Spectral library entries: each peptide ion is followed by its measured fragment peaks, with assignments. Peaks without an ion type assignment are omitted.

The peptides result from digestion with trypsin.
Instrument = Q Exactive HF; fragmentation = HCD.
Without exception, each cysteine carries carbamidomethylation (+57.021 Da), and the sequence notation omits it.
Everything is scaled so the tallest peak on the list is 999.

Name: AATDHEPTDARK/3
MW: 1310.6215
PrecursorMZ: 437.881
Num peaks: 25
102.0550 107 imm E
110.0713 221 imm H
115.0865 843 a(2)+
129.1018 194 y(1)-H2O+
143.0814 311 b(2)+
253.0929 116 int DH
267.1089 195 int HE
344.1921 149 y(6)++
354.1405 261 int TDH
374.2487 524 y(3)+
382.1368 84 int DHE
399.7050 74 y(7)-H2O++
477.2437 233 y(8)++
483.1822 298 int TDHE
489.2766 193 y(4)+
534.7610 92 y(9)++
576.2732 155 y(10)-H2O++
585.2798 353 y(10)++
590.3279 131 y(5)+
611.7896 113 y(11)-H2O++
612.2924 126 y(11)-NH3++
620.7963 295 y(11)++
669.3636 92 y(6)-H2O+
687.3762 999 y(6)+
816.4156 241 y(7)+
Posterior probability: 99%

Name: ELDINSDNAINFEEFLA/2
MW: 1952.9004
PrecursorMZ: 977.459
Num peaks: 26
203.1375 451 y(2)+
233.1640 379 int FL-CO
249.1221 183 int FE-CO
259.0910 309 int EE
261.1588 245 int FL
262.1178 298 int NF
277.1172 554 int FE
340.1493 225 b(3)-H2O+
358.1585 197 b(3)+
388.1480 164 int FEE-H2O
391.1588 291 int NFE
406.1602 578 int FEE
520.1998 575 int NFEE
553.2239 141 int FEEF
901.3839 161 b(8)+
954.4126 519 b(9)-H2O+
955.4003 419 b(9)-NH3+
972.4229 999 b(9)+
1067.5018 213 b(10)-H2O+
1068.4741 438 b(10)-NH3+
1085.5040 612 b(10)+
1199.5499 482 b(11)+
1329.5685 234 b(12)-NH3+
1346.5963 264 b(12)+
1475.6412 167 b(13)+
1604.6820 347 b(14)+
Posterior probability: 99%